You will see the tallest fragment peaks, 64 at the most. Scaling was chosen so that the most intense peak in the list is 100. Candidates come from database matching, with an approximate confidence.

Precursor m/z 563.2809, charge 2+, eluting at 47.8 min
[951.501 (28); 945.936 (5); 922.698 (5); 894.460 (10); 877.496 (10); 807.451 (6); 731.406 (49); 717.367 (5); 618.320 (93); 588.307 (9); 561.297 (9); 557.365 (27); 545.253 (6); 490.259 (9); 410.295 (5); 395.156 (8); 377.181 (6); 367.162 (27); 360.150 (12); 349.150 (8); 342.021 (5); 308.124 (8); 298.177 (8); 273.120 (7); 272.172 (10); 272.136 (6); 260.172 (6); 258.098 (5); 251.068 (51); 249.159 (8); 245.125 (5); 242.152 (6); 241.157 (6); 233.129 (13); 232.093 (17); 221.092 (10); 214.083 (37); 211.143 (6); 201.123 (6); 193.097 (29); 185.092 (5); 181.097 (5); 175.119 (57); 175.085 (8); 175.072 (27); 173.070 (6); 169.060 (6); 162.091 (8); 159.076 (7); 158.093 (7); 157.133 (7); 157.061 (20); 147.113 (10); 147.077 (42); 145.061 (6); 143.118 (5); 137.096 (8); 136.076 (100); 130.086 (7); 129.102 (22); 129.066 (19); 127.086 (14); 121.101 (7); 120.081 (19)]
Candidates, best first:
#1 SSGYLGAISDR - 0.99
Formula: C47H76N14O18 | Precursor mass error: +0.9 ppm | Cleavages seen: 8 of 10 | Taxon: Echinicola pacifica | Neutral mass: 1124.547 Da | Residues the ladder does not order: S9-D10
Matched peaks:
| m/z | ion |
|---|---|
| 136.08 | imm Y |
| 618.32 | y6 |
| 175.12 | y1 |
| 731.41 | y7 |
| 147.08 | a2 |
| 214.08 | b3-H2O |
| 193.10 | GY-CO internal |
| 951.50 | y9 |
| 367.16 | a4 |
| 175.07 | b2 |
| 157.06 | b2-H2O |
| 129.07 | GA internal |
| 232.09 | b3 |
| 360.15 | y3-NH3 |
| 221.09 | GY internal |
| 894.46 | y8 |
| 561.30 | y5 |
| 490.26 | y4 |
| 395.16 | b4 |
| 308.12 | SGY internal |
| 158.09 | y1-NH3 |
| 273.12 | y2-NH3 |
| 145.06 | SG internal |
| 242.15 | LGA internal |
| 377.18 | y3 |
| 272.14 | y2-H2O |
| 201.12 | IS internal |

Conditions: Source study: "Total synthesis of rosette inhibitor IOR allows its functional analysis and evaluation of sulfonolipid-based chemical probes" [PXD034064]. The enzyme used for digestion was trypsin.